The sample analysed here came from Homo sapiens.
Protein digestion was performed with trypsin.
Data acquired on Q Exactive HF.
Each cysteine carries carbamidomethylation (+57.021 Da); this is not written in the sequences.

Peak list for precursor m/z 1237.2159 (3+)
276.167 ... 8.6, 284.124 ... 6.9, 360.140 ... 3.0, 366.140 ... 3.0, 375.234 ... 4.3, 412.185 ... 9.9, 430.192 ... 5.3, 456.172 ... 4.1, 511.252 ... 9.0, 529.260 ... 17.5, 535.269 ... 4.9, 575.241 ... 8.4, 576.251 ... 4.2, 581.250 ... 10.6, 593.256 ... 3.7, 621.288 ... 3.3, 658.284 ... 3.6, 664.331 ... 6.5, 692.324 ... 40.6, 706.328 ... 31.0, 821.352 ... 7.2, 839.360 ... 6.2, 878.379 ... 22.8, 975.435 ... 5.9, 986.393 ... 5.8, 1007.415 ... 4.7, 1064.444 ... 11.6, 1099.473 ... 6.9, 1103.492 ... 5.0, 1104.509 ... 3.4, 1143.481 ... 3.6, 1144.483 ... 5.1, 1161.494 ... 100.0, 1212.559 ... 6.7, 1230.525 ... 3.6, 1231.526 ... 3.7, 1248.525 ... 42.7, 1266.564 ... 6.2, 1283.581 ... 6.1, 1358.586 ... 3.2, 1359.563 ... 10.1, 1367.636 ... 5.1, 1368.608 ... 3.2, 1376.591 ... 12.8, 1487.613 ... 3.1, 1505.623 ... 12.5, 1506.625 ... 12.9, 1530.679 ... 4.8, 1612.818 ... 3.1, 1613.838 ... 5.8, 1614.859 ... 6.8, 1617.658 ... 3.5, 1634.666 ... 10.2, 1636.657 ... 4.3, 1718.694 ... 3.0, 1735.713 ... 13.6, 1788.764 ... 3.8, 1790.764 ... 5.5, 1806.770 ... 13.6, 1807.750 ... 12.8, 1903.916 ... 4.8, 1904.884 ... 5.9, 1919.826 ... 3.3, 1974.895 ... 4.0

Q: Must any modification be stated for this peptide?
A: Yes: oxidation on M14.

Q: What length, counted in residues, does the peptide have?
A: 33 residues long.

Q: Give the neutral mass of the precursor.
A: 3708.626 Da, obtained as 3 × (m/z − 1.00728).

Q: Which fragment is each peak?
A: y2 at 276.167, y3 at 375.234, y4 at 535.269, y6 at 706.328, y7 at 821.352, y8 at 878.379, y9 at 1007.415, y10 at 1064.444, y11 at 1161.494, y11²⁺ at 581.250, y12 at 1248.525, y13 at 1376.591, y14 at 1505.623, y15 at 1634.666, y16 at 1735.713, y17 at 1806.770, y18 at 1919.826, b4 at 430.192, b5 at 529.260, b6 at 692.324, b9 at 975.435, b10 at 1103.492, b11 at 1266.564, b12 at 1367.636, b13 at 1530.679, b14²⁺ at 839.360, b15 at 1790.764, b16 at 1903.916, b17 at 1974.895, y11-H2O at 1143.481, y11-NH3 at 1144.483, y12-H2O at 1230.525, y13-H2O at 1358.586, y13-NH3 at 1359.563, y14-H2O at 1487.613, y15-NH3 at 1617.658, y16-NH3 at 1718.694, y17-H2O at 1788.764, b4-H2O at 412.185, b5-H2O at 511.252, a6 at 664.331, prec-NH3³⁺ at 1231.526, int. PGE at 284.124, int. TEE at 360.140, int. PGEGD at 456.172, int. PGEQY at 575.241, y14+i at 1506.625

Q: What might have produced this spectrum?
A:
1) ADDKVYPGEQYTYM[Oxidation]LLATEEQSPGEGDGNCVTR (99%)

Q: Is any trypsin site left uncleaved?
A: Yes: after K4 (1 in all).

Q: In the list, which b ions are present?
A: b4, b5, b6, b9, b10, b11, b12, b13, b14, b15, b16 and b17.

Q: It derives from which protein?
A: Ceruloplasmin (CP, P00450), residues 145 to 177.